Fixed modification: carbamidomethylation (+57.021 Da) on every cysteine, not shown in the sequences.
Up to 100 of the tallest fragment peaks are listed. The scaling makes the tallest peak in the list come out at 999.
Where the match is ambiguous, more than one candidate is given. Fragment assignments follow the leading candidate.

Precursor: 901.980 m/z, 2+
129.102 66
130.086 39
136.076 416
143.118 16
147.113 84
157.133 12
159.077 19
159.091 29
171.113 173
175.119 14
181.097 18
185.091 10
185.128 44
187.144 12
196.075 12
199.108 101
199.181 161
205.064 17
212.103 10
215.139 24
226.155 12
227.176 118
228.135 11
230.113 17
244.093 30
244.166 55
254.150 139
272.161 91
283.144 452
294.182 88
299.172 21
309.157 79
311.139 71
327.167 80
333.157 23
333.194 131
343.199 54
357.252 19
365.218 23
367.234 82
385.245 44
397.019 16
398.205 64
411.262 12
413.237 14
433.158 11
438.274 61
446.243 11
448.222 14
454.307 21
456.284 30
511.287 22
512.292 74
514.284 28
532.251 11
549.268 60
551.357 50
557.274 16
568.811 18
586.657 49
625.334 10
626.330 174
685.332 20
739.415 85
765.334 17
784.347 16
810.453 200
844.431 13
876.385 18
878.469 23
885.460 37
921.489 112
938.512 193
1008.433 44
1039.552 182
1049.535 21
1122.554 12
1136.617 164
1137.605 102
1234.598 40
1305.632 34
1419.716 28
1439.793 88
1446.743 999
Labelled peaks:
y1: 147.113
y2: 333.194
y3: 448.222
y4: 549.268
y6: 765.334
y8: 1008.433
y10: 1234.598
y11: 1305.632
b2: 227.176
b4: 385.245
y1-18: 129.102
y1-17: 130.086
y7-17: 876.385
b4-18: 367.234
b6-18: 551.357
a2: 199.181
a4: 357.252
Imm-W: 159.091
Top candidate: ILGTLALIDQSETDWK [0.99]
Modifications: none; Formula: C81H131N19O27; Theoretical neutral mass: 1801.9462 Da; Explained intensity: 17%; Source protein: Inorganic pyrophosphatase 2, mitochondrial (Ppa2, Q91VM9); Protein positions: 183-198; Species: Mus musculus

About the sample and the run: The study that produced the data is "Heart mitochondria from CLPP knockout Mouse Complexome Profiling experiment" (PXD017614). The sample was obtained from Mus musculus. Digestion: trypsin. Data were collected on Q Exactive. Fragment peaks have been charge-reduced to 1+ wherever their charge could be determined.